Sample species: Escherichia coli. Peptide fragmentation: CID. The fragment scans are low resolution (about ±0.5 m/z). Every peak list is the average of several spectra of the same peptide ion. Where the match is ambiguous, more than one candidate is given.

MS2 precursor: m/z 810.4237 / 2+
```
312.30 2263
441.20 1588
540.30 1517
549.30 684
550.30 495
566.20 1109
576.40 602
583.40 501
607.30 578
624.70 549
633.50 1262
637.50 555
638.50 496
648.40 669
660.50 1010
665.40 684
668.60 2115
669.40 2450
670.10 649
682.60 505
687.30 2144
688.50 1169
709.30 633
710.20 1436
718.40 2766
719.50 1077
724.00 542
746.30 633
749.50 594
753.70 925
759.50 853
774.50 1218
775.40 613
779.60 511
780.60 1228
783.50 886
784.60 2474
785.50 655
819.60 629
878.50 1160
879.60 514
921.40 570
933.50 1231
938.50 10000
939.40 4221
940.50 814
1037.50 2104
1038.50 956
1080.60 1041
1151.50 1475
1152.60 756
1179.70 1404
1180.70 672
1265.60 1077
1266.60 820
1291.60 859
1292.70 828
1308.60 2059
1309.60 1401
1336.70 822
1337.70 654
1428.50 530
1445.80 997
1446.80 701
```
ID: LAVANNVHNFVEHR
Reliability: 0.99
Other possibilities: -
Theoretical neutral mass: 1618.8328 Da; Backbone bonds with an ion: 12 of 13
Peak annotations: y2 (312.30), y3 (441.20), y4 (540.30), b6-17 (566.20), y9^2+ (576.40), b6 (583.40), y10^2+ (633.50), b7-17 (665.40), y5 (687.30), y12-18^2+ (709.30), y12^2+ (718.40), b8 (819.60), y7-17 (921.40), b9 (933.50), y7 (938.50), y7 13C (939.40), y8 (1037.50), y8 13C (1038.50), b10 (1080.60), y9 (1151.50), y9 13C (1152.60), b11 (1179.70), b11 13C (1180.70), y10 (1265.60), y10 13C (1266.60), b12-17 (1291.60), b12-17 13C (1292.70), b12 (1308.60), b12 13C (1309.60), y11 (1336.70), y11 13C (1337.70), b13 (1445.80), b13 13C (1446.80)